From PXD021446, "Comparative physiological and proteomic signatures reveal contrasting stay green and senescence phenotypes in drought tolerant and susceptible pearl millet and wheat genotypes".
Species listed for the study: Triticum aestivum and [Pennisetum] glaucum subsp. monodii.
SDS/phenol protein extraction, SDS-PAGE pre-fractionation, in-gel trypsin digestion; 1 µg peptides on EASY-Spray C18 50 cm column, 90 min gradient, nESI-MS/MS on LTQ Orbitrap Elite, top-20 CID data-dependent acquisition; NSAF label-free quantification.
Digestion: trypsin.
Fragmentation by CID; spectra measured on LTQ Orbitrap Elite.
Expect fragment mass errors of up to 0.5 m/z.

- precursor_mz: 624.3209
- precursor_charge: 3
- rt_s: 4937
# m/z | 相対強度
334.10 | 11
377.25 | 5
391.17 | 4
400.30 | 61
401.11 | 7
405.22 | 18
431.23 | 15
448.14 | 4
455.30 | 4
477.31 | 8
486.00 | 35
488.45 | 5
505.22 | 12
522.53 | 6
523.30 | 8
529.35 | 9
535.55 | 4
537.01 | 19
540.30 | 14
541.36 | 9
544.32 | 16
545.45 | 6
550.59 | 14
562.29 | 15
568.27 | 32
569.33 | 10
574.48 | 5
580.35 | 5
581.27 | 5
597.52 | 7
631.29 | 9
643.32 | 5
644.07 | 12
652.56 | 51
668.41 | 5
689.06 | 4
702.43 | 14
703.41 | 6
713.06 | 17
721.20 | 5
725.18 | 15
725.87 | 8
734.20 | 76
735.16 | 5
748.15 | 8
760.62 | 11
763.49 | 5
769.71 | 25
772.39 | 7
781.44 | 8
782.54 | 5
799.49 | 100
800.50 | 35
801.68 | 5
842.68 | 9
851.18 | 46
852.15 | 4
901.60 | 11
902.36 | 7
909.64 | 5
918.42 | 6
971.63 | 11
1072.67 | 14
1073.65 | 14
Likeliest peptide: GIYAYGFEK[Carbamyl]PSAIQQR 90%
PTMs: carbamylation on K9
Molecular formula: C85H127N23O25
Monoisotopic mass: 1869.9373 Da
Precursor error: +1.9 ppm
Residues whose order the peaks leave open: G1-I2, G6-F7, S11-A12, Q14-R16
Peak assignments: 334.10 (b_3), 377.25 (a_4), 400.30 (y_7^2), 405.22 (b_4), 431.23 (y_3), 486.00 (y_8^2), 537.01 (b_9^2), 540.30 (a_5), 544.32 (y_4), 545.45 (y_4 iso1), 550.59 (y_9^2), 568.27 (b_5), 569.33 (b_5 iso1), 652.56 (y_11^2), 702.43 (y_6), 703.41 (y_6 iso1), 734.20 (y_12^2), 760.62 (y_13-18^2), 769.71 (y_13^2), 772.39 (b_7), 781.44 (y_7-18), 799.49 (y_7), 800.50 (y_7 iso1), 851.18 (y_14^2), 1072.67 (b_9)